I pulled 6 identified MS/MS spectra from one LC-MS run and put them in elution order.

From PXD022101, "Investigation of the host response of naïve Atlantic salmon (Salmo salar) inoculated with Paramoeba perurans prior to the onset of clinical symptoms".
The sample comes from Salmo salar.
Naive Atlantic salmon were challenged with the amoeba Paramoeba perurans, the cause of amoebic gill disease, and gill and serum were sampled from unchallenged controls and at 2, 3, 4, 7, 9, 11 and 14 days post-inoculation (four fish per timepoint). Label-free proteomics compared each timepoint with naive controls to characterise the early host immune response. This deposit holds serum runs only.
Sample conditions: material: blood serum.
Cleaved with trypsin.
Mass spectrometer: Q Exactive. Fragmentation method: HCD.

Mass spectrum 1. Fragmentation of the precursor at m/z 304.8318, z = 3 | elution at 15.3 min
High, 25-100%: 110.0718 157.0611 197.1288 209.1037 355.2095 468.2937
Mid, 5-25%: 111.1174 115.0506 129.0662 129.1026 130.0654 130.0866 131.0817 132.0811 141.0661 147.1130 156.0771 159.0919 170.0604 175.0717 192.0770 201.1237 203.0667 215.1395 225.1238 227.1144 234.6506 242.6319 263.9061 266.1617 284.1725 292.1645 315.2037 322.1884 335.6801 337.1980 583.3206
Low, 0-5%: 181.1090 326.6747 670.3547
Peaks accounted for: 355.2095 = y3 | 110.0718 = H immonium | 468.2937 = y4 | 284.1725 = y2 | 335.6801 = y6++ | 266.1617 = y2-H2O | 147.1130 = y1 | 583.3206 = y5 | 129.1026 = y1-H2O | 322.1884 = internal IAH | 234.6506 = y4++ | 225.1238 = b2-H2O | 215.1395 = a2 | 130.0866 = y1-NH3 | 292.1645 = y5++ | 337.1980 = y3-H2O | 670.3547 = y6 | 326.6747 = y6-H2O++
Possible sequences:
- ELSDIAHK - 0.99
Calculated monoisotopic mass: 911.4712 Da
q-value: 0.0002

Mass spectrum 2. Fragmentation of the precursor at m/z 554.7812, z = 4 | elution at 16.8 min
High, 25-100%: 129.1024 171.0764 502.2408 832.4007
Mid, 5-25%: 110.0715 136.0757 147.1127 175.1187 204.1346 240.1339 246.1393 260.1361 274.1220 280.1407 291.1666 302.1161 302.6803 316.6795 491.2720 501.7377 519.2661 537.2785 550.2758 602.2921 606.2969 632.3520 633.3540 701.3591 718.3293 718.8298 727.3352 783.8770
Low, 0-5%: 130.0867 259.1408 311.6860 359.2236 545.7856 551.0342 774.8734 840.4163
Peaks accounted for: 129.1024 = y1-H2O | 110.0715 = H immonium | 727.3352 = y14++ | 519.2661 = b5-H2O | 291.1666 = y3 | 783.8770 = y15++ | 280.1407 = internal AAH | 316.6795 = b6-H2O++ | 633.3540 = y6 | 240.1339 = b2-H2O | 550.2758 = parent-H2O++++ | 718.8298 = y14-NH3++ | 260.1361 = b5-H2O++ | 606.2969 = y17+++ | 718.3293 = y14-H2O++ | 632.3520 = b6-H2O | 147.1127 = y1 | 204.1346 = y2 | 537.2785 = b5 | 545.7856 = b11-NH3++ | 840.4163 = y16++ | 774.8734 = y15-H2O++ | 130.0867 = y1-NH3
Possible sequences:
- EKAAHLLGGETDHSHTLQSGK - 0.90
Calculated monoisotopic mass: 2215.0982 Da
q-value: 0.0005

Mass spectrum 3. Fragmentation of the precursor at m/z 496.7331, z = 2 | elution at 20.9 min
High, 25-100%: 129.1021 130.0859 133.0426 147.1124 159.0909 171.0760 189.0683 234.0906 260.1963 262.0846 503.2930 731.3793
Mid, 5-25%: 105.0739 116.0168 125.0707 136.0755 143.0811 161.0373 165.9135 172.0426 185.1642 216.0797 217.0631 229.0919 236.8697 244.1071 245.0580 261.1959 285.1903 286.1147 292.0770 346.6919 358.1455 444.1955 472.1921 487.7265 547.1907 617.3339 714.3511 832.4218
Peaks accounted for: 147.1124 = y1 | 133.0426 = a1 | 130.0859 = y1-NH3 | 234.0906 = a2 | 129.1021 = y1-H2O | 731.3793 = y6 | 260.1963 = y2 | 159.0909 = W immonium | 503.2930 = y4 | 262.0846 = b2 | 832.4218 = y7 | 286.1147 = internal NNG | 714.3511 = y6-NH3 | 617.3339 = y5 | 487.7265 = parent-H2O++ | 472.1921 = internal NNGW | 547.1907 = b5 | 229.0919 = internal NN | 244.1071 = internal GW
Possible sequences:
- C[Carbamidomethyl]TNNGWIK - 0.99
Calculated monoisotopic mass: 991.4546 Da
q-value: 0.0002

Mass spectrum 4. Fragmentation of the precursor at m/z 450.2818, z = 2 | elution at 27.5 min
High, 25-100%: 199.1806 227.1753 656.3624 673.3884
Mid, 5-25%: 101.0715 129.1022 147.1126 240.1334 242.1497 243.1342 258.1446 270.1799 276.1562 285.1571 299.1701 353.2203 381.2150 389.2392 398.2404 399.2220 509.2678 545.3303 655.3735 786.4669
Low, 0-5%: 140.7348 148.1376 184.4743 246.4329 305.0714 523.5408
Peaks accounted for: 199.1806 = a2 | 656.3624 = y6-NH3 | 673.3884 = y6 | 227.1753 = b2 | 545.3303 = y5 | 786.4669 = y7 | 389.2392 = y3 | 147.1126 = y1 | 285.1571 = internal QGV | 258.1446 = y2-H2O | 655.3735 = y6-H2O | 129.1022 = y1-H2O | 276.1562 = y2 | 101.0715 = Q immonium | 243.1342 = internal LE | 242.1497 = internal LQ | 270.1799 = internal GVL | 398.2404 = internal LQGV | 299.1701 = internal LQG | 399.2220 = internal GVLE
Possible sequences:
- ILQGVLEK - 0.99
Calculated monoisotopic mass: 898.5488 Da
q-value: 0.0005

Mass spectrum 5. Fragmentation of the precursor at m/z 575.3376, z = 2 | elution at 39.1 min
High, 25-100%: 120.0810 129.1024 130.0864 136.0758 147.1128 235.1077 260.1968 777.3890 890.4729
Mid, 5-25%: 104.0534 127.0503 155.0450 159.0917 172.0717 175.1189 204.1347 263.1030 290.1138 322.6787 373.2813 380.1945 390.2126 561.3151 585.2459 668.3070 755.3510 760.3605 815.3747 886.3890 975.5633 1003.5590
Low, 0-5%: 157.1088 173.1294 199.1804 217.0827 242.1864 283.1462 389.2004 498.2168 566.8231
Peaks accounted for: 777.3890 = b7 | 147.1128 = y1 | 129.1024 = y1-H2O | 130.0864 = y1-NH3 | 890.4729 = b8 | 235.1077 = internal SF | 120.0810 = F immonium | 260.1968 = y2 | 1003.5590 = b9 | 975.5633 = a9 | 373.2813 = y3 | 760.3605 = b7-NH3 | 561.3151 = b5 | 322.6787 = b6-H2O++ | 380.1945 = b7-H2O++ | 242.1864 = y2-H2O | 566.8231 = parent-NH3++ | 389.2004 = b7++ | 217.0827 = internal TD
Possible sequences:
- RLGSFTDLLK - 0.90
Calculated monoisotopic mass: 1148.6554 Da
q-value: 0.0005
Apparently also in the isolation window: DFMGLSYC[Carbamidomethyl]R, 2+, precursor 574.75. Ions: 175.1189 = y1 | 263.1030 = b2 | 498.2168 = y3 | 585.2459 = y4 | 755.3510 = y6 | 886.3890 = y7

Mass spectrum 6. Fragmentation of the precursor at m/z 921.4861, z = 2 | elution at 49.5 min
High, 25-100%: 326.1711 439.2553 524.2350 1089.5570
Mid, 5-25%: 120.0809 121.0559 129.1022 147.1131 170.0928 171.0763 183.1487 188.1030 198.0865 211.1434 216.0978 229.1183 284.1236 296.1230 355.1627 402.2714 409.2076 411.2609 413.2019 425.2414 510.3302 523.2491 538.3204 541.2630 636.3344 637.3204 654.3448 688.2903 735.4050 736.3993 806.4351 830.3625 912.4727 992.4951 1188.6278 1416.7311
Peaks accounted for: 1089.5570 = y11 | 326.1711 = internal PID | 524.2350 = b5-NH3 | 439.2553 = internal PIDI | 183.1487 = internal PI-CO | 735.4050 = y7 | 1188.6278 = y12 | 198.0865 = b2-H2O | 523.2491 = b5-H2O | 216.0978 = b2 | 538.3204 = internal PIDIV | 413.2019 = internal SPID | 296.1230 = b3-NH3 | 637.3204 = b6-NH3 | 402.2714 = y4 | 636.3344 = b6-H2O | 654.3448 = b6 | 355.1627 = internal PGEA | 1416.7311 = y14 | 211.1434 = internal PI | 229.1183 = internal ID | 409.2076 = b4-NH3 | 129.1022 = y1-H2O | 912.4727 = parent-H2O++ | 147.1131 = y1 | 425.2414 = internal DIVP | 736.3993 = b7-NH3 | 992.4951 = y10 | 188.1030 = a2 | 541.2630 = b5 | 120.0809 = F immonium | 284.1236 = internal PGE | 806.4351 = y8
Possible sequences:
- QSPIDIVPGEAAFDAALK - 0.99
Calculated monoisotopic mass: 1840.9571 Da
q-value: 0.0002